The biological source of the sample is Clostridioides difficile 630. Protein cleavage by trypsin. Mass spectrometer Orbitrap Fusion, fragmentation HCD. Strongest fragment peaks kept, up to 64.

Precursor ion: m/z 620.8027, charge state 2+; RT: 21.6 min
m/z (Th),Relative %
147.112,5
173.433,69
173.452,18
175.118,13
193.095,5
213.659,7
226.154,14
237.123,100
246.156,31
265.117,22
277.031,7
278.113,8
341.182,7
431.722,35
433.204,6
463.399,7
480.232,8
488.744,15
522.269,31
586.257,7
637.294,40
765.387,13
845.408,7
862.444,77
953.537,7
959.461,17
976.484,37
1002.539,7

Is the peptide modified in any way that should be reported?
The answer is no.

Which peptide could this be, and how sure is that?
TYNPKDFEAR [firm]

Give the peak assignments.
a2 at 237.123, y7 at 862.444, y5 at 637.294, y8 at 976.484, y7²⁺ at 431.722, y2 at 246.156, y4 at 522.269, b2 at 265.117, y8-NH3 at 959.461, y8²⁺ at 488.744, internal PK at 226.154, y6 at 765.387, y1 at 175.118, internal YN at 278.113, y8-NH3²⁺ at 480.232, y7-NH3 at 845.408, internal PKD at 341.182

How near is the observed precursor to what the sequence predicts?
+2.0 ppm, based on a calculated m/z of 620.8015.

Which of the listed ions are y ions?
y1, y2, y4, y5, y6, y7 and y8.

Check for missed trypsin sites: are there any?
Yes, 1: after K5.